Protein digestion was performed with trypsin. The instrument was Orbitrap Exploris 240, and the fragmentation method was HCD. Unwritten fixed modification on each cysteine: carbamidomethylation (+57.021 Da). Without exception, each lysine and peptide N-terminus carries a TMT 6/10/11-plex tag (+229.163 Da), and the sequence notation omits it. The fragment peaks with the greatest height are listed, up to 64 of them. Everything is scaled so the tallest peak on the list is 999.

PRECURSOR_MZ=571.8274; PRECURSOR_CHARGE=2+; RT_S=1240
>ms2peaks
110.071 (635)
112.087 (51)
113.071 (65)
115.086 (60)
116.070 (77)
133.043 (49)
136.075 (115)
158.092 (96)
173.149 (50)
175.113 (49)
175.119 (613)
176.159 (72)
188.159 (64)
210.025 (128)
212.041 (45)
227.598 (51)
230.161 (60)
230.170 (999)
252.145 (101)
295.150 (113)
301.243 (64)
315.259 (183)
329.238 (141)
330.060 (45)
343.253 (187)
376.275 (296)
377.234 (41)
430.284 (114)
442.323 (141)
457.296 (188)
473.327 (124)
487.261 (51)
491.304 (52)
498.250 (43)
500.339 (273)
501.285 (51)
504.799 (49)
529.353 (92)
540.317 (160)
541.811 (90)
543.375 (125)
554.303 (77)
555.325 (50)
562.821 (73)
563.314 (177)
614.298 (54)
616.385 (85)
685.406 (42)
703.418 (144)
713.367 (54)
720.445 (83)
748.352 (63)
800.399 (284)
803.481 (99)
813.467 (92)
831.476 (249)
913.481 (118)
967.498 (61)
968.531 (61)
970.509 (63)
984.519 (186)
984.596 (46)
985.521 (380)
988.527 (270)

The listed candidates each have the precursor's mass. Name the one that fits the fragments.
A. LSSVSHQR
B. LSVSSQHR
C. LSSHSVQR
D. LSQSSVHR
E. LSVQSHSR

Option B, LSVSSQHR.

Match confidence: 99%
Interpreted peaks: 175.119 is y1; 614.298 is y5; 713.367 is y6; 800.399 is y7; 343.253 is b1; 430.284 is b2; 529.353 is b3; 616.385 is b4; 703.418 is b5; 831.476 is b6; 968.531 is b7; 158.092 is y1-NH3; 295.150 is y2-NH3; 685.406 is b5-H2O; 813.467 is b6-H2O; 315.259 is a1; 803.481 is a6; 562.821 is prec-H2O++; 563.314 is prec-NH3++; 110.071 is H immonium; 112.087 is R-NH3 immonium; 230.170 is intact tag